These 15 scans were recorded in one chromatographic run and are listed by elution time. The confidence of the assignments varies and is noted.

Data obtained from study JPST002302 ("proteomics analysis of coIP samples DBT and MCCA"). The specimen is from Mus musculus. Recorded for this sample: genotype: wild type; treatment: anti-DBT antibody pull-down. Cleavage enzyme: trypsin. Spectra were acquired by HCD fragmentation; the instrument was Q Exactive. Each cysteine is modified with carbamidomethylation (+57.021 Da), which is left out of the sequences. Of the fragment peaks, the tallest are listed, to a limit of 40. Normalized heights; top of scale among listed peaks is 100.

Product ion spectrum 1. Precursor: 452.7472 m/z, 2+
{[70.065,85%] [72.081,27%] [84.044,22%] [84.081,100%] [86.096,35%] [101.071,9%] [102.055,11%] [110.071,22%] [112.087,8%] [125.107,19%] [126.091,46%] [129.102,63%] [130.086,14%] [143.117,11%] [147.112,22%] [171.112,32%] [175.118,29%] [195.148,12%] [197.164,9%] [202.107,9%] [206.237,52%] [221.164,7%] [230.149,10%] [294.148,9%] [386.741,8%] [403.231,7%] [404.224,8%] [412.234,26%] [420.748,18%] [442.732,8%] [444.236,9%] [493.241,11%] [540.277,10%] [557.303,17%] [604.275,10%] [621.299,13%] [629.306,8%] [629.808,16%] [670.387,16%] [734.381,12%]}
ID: [+42.0106]-KLQAQM[+15.9949]K
Estimated probability: 0.85
Other contenders: something else 0.15
Share of listed intensity explained: 50%
Backbone bonds with an ion: 5 of 6
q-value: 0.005
Neutral mass: 903.480 Da
Order taken from the database: A4-Q5
Annotation: immonium K-NH3 = 84.08 | y1-H2O = 129.10 | immonium L/I = 86.10 | b1 = 171.11 | y1 = 147.11 | immonium Q-NH3 = 84.04 | p-CH4SO²⁺ = 420.75 | y5-CH4SO = 557.30 | y6-CH4SO = 670.39 | y1-NH3 = 130.09 | y5 = 621.30 | y6 = 734.38 | a1 = 143.12 | y4 = 493.24 | y2-CH4SO = 230.15 | y5-NH3 = 604.28 | p-NH3²⁺ = 444.24 | immonium Q = 101.07 | y2 = 294.15

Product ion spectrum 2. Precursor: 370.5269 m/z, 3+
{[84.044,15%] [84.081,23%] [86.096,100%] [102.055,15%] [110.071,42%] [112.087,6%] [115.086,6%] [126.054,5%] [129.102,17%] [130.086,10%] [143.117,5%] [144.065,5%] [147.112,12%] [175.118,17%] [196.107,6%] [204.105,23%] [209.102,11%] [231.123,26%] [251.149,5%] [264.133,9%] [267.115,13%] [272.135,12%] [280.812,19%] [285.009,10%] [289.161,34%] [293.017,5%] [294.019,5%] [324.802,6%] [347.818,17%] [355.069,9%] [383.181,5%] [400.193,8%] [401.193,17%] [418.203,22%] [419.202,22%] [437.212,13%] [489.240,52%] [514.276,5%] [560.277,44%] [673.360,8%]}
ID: [+42.0106]-EKHLAAENR
Estimated probability: 0.80
Other contenders: EK[+42.0106]HLAAENR 0.10
Positional isomers that this scan does not fully resolve.
Source protein: Myosin-9 (Myh9, Q8VDD5)
Neutral mass: 1108.559 Da
Annotation, taking the likeliest candidate: immonium L/I = 86.10 | y4 = 489.24 | y5 = 560.28 | immonium H = 110.07 | y2 = 289.16 | immonium K-NH3 = 84.08 | b3-H2O = 419.20 | y3 = 418.20 | y1 = 175.12 | immonium E = 102.06 | immonium E-H2O = 84.04 | b3 = 437.21 | y2-NH3 = 272.14 | y6 = 673.36 | y3-H2O = 400.19 | immonium R-NH3 = 112.09 | internal-HL = 251.15 | a1 = 144.07

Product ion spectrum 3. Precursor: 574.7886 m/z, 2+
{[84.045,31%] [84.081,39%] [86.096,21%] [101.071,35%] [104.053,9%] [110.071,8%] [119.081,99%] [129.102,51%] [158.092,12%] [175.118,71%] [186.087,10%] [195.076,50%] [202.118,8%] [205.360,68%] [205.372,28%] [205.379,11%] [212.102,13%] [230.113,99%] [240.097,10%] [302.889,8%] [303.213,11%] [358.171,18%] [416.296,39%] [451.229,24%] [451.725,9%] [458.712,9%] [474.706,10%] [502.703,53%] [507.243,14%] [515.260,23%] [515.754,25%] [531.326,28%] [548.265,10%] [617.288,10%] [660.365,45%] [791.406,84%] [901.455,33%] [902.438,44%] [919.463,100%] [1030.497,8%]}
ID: TQQMEDLKR
Estimated probability: 0.99
Other contenders: none found
Share of listed intensity explained: 65%
Backbone bonds with an ion: 7 of 8
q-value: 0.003
Source protein: Myosin-6 (Myh6, Q02566)
Neutral mass: 1147.563 Da
Specificity: one end was not made by the enzyme
Order taken from the database: T1-Q2
Annotation: y7 = 919.46 | b2 = 230.11 | y6 = 791.41 | y1 = 175.12 | y5 = 660.37 | y7-NH3 = 902.44 | immonium K-NH3 = 84.08 | y3 = 416.30 | immonium Q = 101.07 | y7-H2O = 901.46 | immonium E-H2O = 84.05 | y4 = 531.33 | y8-NH3²⁺ = 515.75 | y7-H2O²⁺ = 451.23 | y8-H2O²⁺ = 515.26 | immonium L/I = 86.10 | b3 = 358.17 | b2-H2O = 212.10 | y1-NH3 = 158.09 | y2 = 303.21 | immonium M = 104.05 | y7-NH3²⁺ = 451.73 | a2 = 202.12 | y8-NH3 = 1030.50

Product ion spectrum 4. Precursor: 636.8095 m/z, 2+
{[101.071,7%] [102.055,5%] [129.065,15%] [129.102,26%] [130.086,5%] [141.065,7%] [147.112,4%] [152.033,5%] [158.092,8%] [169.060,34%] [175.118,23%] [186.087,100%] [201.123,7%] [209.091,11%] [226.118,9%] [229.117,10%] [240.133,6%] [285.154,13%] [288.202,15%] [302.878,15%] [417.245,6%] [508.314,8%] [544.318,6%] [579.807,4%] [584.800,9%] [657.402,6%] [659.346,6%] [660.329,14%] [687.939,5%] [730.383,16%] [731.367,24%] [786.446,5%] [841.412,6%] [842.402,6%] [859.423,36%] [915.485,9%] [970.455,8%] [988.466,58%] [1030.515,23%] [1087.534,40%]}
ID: GQVEQANQ[+0.9840]ELR
Estimated probability: 0.45
Other contenders: GQVEQAN[+0.9840]QELR 0.40; GQVEQ[+0.9840]ANQELR 0.10
Positional isomers that this scan does not fully resolve.
Source protein: Laminin subunit beta-2 (Lamb2, Q61292)
Neutral mass: 1271.604 Da
Annotation, taking the likeliest candidate: b2 = 186.09 | y8 = 988.47 | y9 = 1087.53 | y7 = 859.42 | b2-NH3 = 169.06 | y6 = 731.37 | y1 = 175.12 | y2 = 288.20 | y5 = 660.33 | b3 = 285.15 | internal-VE = 229.12 | a2 = 158.09 | y8-H2O = 970.46 | immonium Q = 101.07 | internal-VE-CO = 201.12 | y7-H2O = 841.41 | y7-NH3 = 842.40 | y3 = 417.25 | immonium E = 102.06

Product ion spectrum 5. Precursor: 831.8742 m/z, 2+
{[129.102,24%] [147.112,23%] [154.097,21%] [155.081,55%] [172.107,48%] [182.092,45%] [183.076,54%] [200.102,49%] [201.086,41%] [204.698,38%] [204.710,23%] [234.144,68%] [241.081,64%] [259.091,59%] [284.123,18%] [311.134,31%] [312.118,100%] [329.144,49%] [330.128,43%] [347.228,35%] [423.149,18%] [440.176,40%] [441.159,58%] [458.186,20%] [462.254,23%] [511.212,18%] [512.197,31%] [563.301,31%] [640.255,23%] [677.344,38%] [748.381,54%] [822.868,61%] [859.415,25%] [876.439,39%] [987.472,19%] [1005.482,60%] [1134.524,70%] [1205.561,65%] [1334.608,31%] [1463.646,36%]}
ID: QAEEAEEQANTN[+0.9840]LSK
Estimated probability: 0.99
Other contenders: none found
Share of listed intensity explained: 90%
Backbone bonds with an ion: 13 of 14
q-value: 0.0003
Neutral mass: 1661.734 Da
Order taken from the database: Q1-A2
Annotation: b3-NH3 = 312.12 | y10 = 1134.52 | y2 = 234.14 | y11 = 1205.56 | internal-EE-H2O = 241.08 | p-H2O²⁺ = 822.87 | y9 = 1005.48 | internal-EE = 259.09 | b4-NH3 = 441.16 | y7 = 748.38 | b2-NH3 = 183.08 | b3 = 329.14 | b2 = 200.10 | a2 = 172.11 | b2-H2O = 182.09 | internal-AEE = 330.13 | internal-AE = 201.09 | b4-H2O = 440.18 | y8 = 876.44 | y6 = 677.34 | y13 = 1463.65 | y3 = 347.23 | y5 = 563.30 | y12 = 1334.61 | b5-NH3 = 512.20 | b3-H2O = 311.13 | y8-NH3 = 859.42 | y1-H2O = 129.10 | y1 = 147.11 | b6-H2O = 640.26 | y4 = 462.25 | b4 = 458.19 | y9-H2O = 987.47 | b5-H2O = 511.21

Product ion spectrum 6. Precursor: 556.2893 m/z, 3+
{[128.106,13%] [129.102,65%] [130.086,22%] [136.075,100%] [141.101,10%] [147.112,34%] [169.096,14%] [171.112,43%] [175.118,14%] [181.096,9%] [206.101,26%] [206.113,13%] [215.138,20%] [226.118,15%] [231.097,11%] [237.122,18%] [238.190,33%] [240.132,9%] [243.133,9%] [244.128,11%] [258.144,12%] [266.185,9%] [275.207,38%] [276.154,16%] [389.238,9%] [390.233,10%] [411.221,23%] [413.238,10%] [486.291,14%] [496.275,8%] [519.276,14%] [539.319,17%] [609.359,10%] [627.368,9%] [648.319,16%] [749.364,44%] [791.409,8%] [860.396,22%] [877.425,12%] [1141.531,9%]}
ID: [+42.0106]-IKELTYQTEEDKK
Estimated probability: 0.90
Other contenders: none found
Share of listed intensity explained: 64%
Backbone bonds with an ion: 10 of 12
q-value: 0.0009
Source protein: Myosin-6 (Myh6, Q02566)
Neutral mass: 1665.846 Da
Order taken from the database: I1-E3
Annotation: immonium Y = 136.08 | y1-H2O = 129.10 | y6 = 749.36 | y2 = 275.21 | y1 = 147.11 | y7-NH3 = 860.40 | y1-NH3 = 130.09 | internal-LT = 215.14 | y5 = 648.32 | y4 = 519.28 | a1 = 128.11 | internal-KE = 258.14 | y7 = 877.43 | internal-TE = 231.10 | internal-DK = 244.13 | y3 = 390.23 | b3 = 413.24 | b5-H2O = 609.36 | y9 = 1141.53 | internal-KE-H2O = 240.13 | b5 = 627.37 | b2-H2O = 266.19 | internal-EL = 243.13

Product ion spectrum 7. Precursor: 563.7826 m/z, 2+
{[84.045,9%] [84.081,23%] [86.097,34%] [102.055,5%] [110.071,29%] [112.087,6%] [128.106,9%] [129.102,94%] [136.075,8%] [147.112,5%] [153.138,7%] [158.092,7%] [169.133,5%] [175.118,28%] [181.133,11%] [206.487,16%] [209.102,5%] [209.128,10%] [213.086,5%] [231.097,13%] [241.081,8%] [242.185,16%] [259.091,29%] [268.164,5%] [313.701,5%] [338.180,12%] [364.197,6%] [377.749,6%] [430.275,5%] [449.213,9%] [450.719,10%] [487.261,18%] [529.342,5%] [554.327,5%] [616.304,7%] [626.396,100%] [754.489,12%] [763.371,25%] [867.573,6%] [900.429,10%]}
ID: [+42.0106]-LAHFEPSQR
Estimated probability: 0.75
Other contenders: something else 0.25
Neutral mass: 1125.551 Da
Annotation: immonium L/I = 86.10 | immonium H = 110.07 | y1 = 175.12 | y6 = 763.37 | y4 = 487.26 | y7 = 900.43 | b2-H2O = 209.13 | y7²⁺ = 450.72 | immonium E-H2O = 84.05 | a1 = 128.11 | y1-NH3 = 158.09 | y5 = 616.30 | immonium R-NH3 = 112.09 | b3 = 364.20 | immonium E = 102.06

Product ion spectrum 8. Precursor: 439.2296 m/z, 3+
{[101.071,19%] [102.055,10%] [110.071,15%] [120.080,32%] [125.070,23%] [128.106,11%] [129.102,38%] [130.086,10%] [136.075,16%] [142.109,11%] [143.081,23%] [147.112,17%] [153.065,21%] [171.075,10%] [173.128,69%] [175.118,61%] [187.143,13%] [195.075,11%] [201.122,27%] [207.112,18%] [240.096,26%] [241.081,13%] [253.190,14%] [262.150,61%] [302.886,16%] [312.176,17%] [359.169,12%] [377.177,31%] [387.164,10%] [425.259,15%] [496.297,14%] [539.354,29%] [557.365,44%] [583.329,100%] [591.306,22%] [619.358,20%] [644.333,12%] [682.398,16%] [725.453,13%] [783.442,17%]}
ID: [+26.0157]-GSSFQTVSALHR
Estimated probability: 0.85
Other contenders: something else 0.15
Share of listed intensity explained: 46%
Backbone bonds with an ion: 8 of 11
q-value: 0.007
Neutral mass: 1314.667 Da
Order taken from the database: G1-S2, S3-Q5
Annotation: y5 = 583.33 | y1 = 175.12 | immonium F = 120.08 | internal-FQT = 377.18 | b3-H2O = 240.10 | a2 = 143.08 | b2-H2O = 153.07 | immonium Q = 101.07 | y2 = 312.18 | y7 = 783.44 | y6 = 682.40 | immonium H = 110.07 | y3 = 425.26 | y4 = 496.30 | internal-FQT-H2O = 359.17 | b4-H2O = 387.16 | b2 = 171.08

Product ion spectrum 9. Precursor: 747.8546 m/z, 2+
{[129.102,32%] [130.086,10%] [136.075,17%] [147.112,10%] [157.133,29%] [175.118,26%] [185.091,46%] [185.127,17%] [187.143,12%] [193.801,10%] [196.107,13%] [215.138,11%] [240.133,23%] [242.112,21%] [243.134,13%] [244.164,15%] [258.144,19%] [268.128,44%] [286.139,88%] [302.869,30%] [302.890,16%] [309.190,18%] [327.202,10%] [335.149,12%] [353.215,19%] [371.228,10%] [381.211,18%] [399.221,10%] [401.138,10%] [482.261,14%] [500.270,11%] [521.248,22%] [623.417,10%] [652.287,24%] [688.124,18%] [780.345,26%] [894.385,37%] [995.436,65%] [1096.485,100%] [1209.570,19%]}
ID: [+26.0157]-TGTLTTNQMSVCR
Estimated probability: 0.85
Other contenders: something else 0.15
Share of listed intensity explained: 64%
Backbone bonds with an ion: 10 of 12
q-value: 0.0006
Neutral mass: 1493.695 Da
Order taken from the database: T1-G2, S10-V11
Annotation: y9 = 1096.49 | b3 = 286.14 | y8 = 995.44 | b2 = 185.09 | b3-H2O = 268.13 | y7 = 894.39 | y1 = 175.12 | y6 = 780.35 | y5 = 652.29 | y4 = 521.25 | y10 = 1209.57 | a3 = 258.14 | b4-H2O = 381.21 | b5-H2O = 482.26 | y2 = 335.15 | internal-TL-CO = 187.14 | internal-TL = 215.14 | b5 = 500.27 | a4 = 371.23 | b4 = 399.22

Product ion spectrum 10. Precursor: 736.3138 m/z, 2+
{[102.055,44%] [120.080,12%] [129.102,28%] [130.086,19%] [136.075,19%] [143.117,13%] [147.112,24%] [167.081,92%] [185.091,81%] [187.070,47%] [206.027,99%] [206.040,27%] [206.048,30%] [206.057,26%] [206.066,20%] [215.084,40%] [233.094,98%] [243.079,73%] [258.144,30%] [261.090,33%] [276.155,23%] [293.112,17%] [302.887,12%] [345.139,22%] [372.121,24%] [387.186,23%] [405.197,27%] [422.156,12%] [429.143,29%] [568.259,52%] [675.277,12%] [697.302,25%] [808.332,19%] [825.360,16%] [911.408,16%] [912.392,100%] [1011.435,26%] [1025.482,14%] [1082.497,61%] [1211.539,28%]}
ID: EMEGLSQQ[+0.9840]YEEK
Estimated probability: 0.98
Other contenders: none found
Share of listed intensity explained: 64%
Backbone bonds with an ion: 10 of 11
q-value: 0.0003
Source protein: Myosin-11 (Myh11, O08638)
Neutral mass: 1470.613 Da
Order taken from the database: E1-M2
Annotation: y7 = 912.39 | a2 = 233.09 | b2-H2O = 243.08 | y9 = 1082.50 | y4 = 568.26 | internal-EG = 187.07 | a1 = 102.06 | b2 = 261.09 | y2-H2O = 258.14 | b4-H2O = 429.14 | y10 = 1211.54 | y1-H2O = 129.10 | y3 = 405.20 | y5 = 697.30 | b3-H2O = 372.12 | y1 = 147.11 | y2 = 276.16 | y3-H2O = 387.19 | internal-SQQ[+0.9840] = 345.14 | y1-NH3 = 130.09 | immonium Y = 136.08 | y6-NH3 = 808.33 | internal-Q[+0.9840]Y = 293.11 | y6 = 825.36 | y8 = 1025.48 | internal-Q[+0.9840]YE = 422.16

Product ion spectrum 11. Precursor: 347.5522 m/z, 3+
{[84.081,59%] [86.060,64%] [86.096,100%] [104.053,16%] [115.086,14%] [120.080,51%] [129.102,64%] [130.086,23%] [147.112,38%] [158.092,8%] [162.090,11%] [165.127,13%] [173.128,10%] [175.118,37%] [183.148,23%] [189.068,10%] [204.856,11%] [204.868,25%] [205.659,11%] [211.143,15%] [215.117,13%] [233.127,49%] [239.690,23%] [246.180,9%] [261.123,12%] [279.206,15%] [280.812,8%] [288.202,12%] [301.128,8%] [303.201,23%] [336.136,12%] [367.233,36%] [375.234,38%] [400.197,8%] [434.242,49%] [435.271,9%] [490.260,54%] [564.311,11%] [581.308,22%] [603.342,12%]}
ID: VKPLLN[+0.9840]SIR
Estimated probability: 0.98
Other contenders: none found
Share of listed intensity explained: 33%
Backbone bonds with an ion: 5 of 8
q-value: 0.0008
Source protein: Myosin-9 (Myh9, Q8VDD5)
Neutral mass: 1039.635 Da
Order taken from the database: V1-L4
Annotation: immonium L/I = 86.10 | immonium K-NH3 = 84.08 | y4 = 490.26 | y3 = 375.23 | y1 = 175.12 | b2-NH3 = 211.14 | y5 = 603.34 | y2 = 288.20 | y1-NH3 = 158.09

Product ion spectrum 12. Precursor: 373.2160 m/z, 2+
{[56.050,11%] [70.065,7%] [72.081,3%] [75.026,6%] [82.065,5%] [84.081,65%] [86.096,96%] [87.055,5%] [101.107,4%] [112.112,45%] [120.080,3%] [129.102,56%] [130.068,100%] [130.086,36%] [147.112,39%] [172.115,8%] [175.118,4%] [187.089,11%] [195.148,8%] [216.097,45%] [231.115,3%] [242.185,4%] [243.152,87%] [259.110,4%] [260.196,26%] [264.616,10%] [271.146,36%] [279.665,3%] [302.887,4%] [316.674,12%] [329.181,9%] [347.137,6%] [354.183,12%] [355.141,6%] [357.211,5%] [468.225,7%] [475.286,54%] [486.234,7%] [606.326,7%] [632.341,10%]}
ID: [+26.0157]-FPGASLK
Estimated probability: 0.85
Other contenders: something else 0.15
Share of listed intensity explained: 67%
Backbone bonds with an ion: 3 of 6
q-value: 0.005
Source protein: Isoleucine--tRNA ligase, cytoplasmic (Iars1, Q8BU30)
Neutral mass: 744.417 Da
Order taken from the database: F1-P2, G3-S5
Annotation: immonium L/I = 86.10 | a2 = 243.15 | immonium K-NH3 = 84.08 | y1-H2O = 129.10 | y5 = 475.29 | internal-GAS = 216.10 | y1 = 147.11 | y1-NH3 = 130.09 | b2 = 271.15 | y2 = 260.20 | internal-GASL = 329.18 | b5 = 486.23 | b5-H2O = 468.23 | immonium P = 70.07 | immonium K = 101.11 | y2-H2O = 242.19 | immonium F = 120.08

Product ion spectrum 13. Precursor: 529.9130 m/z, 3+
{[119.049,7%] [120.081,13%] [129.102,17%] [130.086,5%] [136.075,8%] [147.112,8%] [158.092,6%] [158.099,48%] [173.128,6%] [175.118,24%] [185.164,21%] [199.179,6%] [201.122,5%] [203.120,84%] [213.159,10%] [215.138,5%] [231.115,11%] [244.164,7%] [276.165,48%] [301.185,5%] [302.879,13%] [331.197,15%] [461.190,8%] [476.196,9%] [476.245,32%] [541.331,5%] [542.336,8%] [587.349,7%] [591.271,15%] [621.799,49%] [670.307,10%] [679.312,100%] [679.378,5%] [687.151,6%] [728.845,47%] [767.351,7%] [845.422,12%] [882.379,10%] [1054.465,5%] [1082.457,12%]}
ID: MVDSLQTSLDAETR + a sodium ion in place of a proton (+21.982 Da) (site open)
Estimated probability: 0.40
Other contenders: something else 0.60
Neutral mass: 1586.717 Da
Annotation: y12²⁺ = 679.31 | a2 = 203.12 | y11²⁺ = 621.80 | y2 = 276.17 | y13²⁺ = 728.85 | y4 = 476.25 | y1 = 175.12 | b2 = 231.12 | y12-H2O²⁺ = 670.31 | internal-SL-CO = 173.13 | y1-NH3 = 158.09 | internal-SL = 201.12

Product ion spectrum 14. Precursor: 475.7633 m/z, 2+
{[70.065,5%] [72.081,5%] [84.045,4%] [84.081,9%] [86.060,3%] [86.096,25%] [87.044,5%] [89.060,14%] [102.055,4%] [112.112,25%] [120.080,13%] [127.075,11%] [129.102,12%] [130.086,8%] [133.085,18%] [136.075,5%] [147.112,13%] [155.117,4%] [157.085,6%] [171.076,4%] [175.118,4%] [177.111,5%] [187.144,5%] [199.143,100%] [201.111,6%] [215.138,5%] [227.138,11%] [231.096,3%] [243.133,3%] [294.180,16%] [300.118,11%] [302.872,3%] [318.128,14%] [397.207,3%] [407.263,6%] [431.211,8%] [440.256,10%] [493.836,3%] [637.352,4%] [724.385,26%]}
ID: [+26.0157]-SLSTELFK
Estimated probability: 0.45
Other contenders: [+26.0157]-SLSTEIFK 0.45
I/L variants: identical fragment masses.
Neutral mass: 949.512 Da
Annotation, taking the likeliest candidate: a2 = 199.14 | y6 = 724.39 | immonium L/I = 86.10 | y2 = 294.18 | internal-STE = 318.13 | y1 = 147.11 | immonium F = 120.08 | y1-H2O = 129.10 | b2 = 227.14 | internal-STE-H2O = 300.12 | immonium K-NH3 = 84.08 | y1-NH3 = 130.09 | internal-LSTE = 431.21 | y3 = 407.26 | internal-EL-CO = 215.14 | y5 = 637.35 | immonium E = 102.06 | immonium E-H2O = 84.05 | internal-TE = 231.10 | b4-H2O = 397.21 | internal-EL = 243.13 | a1 = 86.06

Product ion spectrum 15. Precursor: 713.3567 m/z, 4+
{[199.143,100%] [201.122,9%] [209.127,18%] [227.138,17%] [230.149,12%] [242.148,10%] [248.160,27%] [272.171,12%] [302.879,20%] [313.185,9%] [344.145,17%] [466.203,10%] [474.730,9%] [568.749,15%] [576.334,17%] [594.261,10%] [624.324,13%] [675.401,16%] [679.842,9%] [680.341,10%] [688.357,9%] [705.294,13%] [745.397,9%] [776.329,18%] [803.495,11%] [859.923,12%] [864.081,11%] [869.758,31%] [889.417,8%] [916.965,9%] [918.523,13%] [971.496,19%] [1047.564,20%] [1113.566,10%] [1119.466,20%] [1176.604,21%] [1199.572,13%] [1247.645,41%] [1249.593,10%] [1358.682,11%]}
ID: [+42.0106]-ALQEAHQQALDDLQAEEDKVNTLTK
Estimated probability: 0.50
Other contenders: something else 0.50
Neutral mass: 2849.398 Da
Annotation: a2 = 199.14 | y11 = 1247.65 | y2 = 248.16 | y10 = 1176.60 | y9 = 1047.56 | b2-H2O = 209.13 | y5 = 576.33 | internal-LDD = 344.15 | b2 = 227.14 | y6 = 675.40 | y11²⁺ = 624.32 | y8 = 918.52 | y15²⁺ = 859.92 | y2-H2O = 230.15 | y12-NH3 = 1358.68 | y7 = 803.50 | internal-LQ = 242.15 | y12-NH3²⁺+i = 680.34 | internal-QEAH = 466.20 | b8²⁺ = 474.73 | y12²⁺ = 688.36 | internal-QAL = 313.19 | y12-NH3²⁺ = 679.84